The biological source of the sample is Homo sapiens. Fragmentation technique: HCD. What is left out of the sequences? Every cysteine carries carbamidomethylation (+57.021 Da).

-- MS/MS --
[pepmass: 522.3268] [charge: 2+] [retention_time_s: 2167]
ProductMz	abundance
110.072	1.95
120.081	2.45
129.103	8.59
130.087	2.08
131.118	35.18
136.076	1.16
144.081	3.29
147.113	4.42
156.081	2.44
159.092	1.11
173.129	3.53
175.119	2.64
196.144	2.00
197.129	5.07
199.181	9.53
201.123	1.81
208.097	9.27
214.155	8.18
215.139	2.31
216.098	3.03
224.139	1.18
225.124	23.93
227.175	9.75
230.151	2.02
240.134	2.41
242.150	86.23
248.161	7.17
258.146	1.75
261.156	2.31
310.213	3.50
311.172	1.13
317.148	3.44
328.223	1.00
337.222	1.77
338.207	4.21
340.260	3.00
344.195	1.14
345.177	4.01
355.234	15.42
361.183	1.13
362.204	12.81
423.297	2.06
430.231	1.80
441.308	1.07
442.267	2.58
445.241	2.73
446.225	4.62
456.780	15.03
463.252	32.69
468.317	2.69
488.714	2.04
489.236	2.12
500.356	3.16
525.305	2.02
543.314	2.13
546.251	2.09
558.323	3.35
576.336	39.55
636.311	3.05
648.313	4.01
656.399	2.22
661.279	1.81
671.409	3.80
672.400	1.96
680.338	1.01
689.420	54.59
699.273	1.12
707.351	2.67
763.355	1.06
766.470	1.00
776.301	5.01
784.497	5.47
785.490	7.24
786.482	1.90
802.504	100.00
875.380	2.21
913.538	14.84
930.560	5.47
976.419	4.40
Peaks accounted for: y1-H2O at 129.103, y1-NH3 at 130.087, y1 at 147.113, int. LT-H2O at 197.129, int. IL-CO at 199.181, a2 at 214.155, int. LT at 215.139, int. TN at 216.098, b2-H2O at 224.139, b2-NH3 at 225.124, int. IL at 227.175, y2-H2O at 230.151, b2 at 242.150, y2 at 248.161, int. LLT-H2O at 310.213, int. TNT at 317.148, int. LLT at 328.223, b3-H2O at 337.222, b3-NH3 at 338.207, int. ILL at 340.260, y3-H2O at 344.195, y3-NH3 at 345.177, b3 at 355.234, y3 at 362.204, int. LTNT at 430.231, int. ILLT at 441.308, int. LLTN at 442.267, y4-H2O at 445.241, y4-NH3 at 446.225, y8-H2O^2 at 456.780, y4 at 463.252, b4 at 468.317, y5-H2O at 558.323, y5 at 576.336, y6-H2O at 671.409, y6 at 689.420, y7-H2O at 784.497, y7 at 802.504, y8-NH3 at 913.538, y8 at 930.560
Ranking:
1) LQILLTNTK	0.99
PTMs: none | Chemical formula: C47H86N12O14 | Calculated mass: 1042.6386 Da | Mass error: +0.4 ppm | Intensity explained: 80% | Bonds covered: 8 of 8 | From protein: Mevalonate kinase (MVK, Q03426) | Location: 230-238 | Organism: Homo sapiens | Order taken from the database: none